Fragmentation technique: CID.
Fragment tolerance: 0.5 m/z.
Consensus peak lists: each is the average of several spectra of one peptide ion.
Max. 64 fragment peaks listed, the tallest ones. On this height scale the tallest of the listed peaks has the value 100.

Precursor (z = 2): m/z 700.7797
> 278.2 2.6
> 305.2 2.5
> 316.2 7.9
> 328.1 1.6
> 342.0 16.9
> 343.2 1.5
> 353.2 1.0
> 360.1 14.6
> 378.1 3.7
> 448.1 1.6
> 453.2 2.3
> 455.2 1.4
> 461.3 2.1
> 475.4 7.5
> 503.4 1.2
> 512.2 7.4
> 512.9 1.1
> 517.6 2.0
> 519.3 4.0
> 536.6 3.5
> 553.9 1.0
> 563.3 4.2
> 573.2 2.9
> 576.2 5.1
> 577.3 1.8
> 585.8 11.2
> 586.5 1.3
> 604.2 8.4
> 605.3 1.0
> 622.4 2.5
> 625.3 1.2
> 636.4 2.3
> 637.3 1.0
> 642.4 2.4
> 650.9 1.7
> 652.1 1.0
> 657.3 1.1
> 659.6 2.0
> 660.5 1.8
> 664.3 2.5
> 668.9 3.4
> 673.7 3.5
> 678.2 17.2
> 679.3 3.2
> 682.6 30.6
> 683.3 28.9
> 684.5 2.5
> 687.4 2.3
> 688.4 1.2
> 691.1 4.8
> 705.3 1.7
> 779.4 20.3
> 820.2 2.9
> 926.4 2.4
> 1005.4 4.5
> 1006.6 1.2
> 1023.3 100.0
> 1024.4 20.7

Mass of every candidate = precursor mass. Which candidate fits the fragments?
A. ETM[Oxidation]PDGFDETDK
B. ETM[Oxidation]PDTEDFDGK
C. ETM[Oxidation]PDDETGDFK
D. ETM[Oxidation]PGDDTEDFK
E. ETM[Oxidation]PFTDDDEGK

Candidate E: ETM[Oxidation]PFTDDDEGK.

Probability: 99%
Fragment assignments:
563.3: y5
678.2: y6 +D
779.4: y7 +T
926.4: y8 +F
1023.3: y9 +P
512.2: y9++
585.8: y10++ +M[Oxidation]
636.4: y11++ +T
378.1: b3 +ETM[Oxidation]
475.4: b4 +P
622.4: b5 +F
316.2: y3-NH3
1005.4: y9-H2O
360.1: b3-H2O
604.2: b5-H2O
820.2: b7-H2O
605.3: b5-H2O M+1
679.3: y6 M+1
1006.6: y9-H2O M+1
1024.4: y9 M+1